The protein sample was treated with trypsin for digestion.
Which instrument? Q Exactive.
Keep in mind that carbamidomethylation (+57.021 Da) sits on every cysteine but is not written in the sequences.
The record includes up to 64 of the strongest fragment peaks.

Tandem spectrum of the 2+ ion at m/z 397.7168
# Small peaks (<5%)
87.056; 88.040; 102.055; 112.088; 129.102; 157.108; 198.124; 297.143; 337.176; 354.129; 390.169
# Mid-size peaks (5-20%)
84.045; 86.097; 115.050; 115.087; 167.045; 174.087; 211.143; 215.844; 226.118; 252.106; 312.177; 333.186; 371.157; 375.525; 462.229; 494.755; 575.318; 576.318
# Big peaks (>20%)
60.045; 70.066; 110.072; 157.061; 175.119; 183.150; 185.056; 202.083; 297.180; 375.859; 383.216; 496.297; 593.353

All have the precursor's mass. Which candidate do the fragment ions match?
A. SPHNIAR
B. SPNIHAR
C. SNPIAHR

Candidate C: SNPIAHR. The number of matched b and y ions is 1 for A, 3 for B and 7 for C.

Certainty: 0.99
Assignments:
mz,ion
60.045,a1
70.066,imm. P
86.097,imm. L/I
87.056,imm. N
110.072,imm. H
112.088,imm. R-NH3
157.108,y1-H2O
174.087,a2
175.119,y1
183.150,internal PI-CO
185.056,b2-NH3
202.083,b2
211.143,internal PI
297.180,y5^2+
312.177,y2
383.216,y3
496.297,y4
593.353,y5